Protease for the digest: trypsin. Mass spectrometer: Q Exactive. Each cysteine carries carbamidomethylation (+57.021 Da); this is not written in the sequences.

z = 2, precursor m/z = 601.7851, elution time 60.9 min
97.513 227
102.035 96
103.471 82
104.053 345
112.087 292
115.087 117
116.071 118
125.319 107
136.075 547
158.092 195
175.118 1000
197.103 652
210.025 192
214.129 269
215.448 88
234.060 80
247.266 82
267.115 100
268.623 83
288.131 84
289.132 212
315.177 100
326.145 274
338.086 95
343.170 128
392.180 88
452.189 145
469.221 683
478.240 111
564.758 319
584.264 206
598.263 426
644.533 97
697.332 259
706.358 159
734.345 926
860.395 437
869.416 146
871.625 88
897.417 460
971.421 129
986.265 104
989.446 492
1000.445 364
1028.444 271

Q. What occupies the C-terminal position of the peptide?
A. That is arginine (R).

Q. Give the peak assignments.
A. 175.118 -> y1, 469.221 -> y3, 598.263 -> y4, 697.332 -> y5, 860.395 -> y6, 989.446 -> y7, 214.129 -> b2, 343.170 -> b3, 734.345 -> b6, 1028.444 -> b8, 158.092 -> y1-NH3, 289.132 -> y2-NH3, 971.421 -> y7-H2O, 564.758 -> y8-NH3^2, 197.103 -> b2-NH3, 326.145 -> b3-NH3, 315.177 -> a3, 392.180 -> int(EYV), 104.053 -> immonium M, 112.087 -> immonium R-NH3, 136.075 -> immonium Y

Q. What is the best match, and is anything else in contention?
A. GREYVEYMR
Assignment confidence: 99%

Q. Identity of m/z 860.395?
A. You are looking at y6 at m/z 860.395, which corresponds to the last 6 residues (YVEYMR), charge 1+.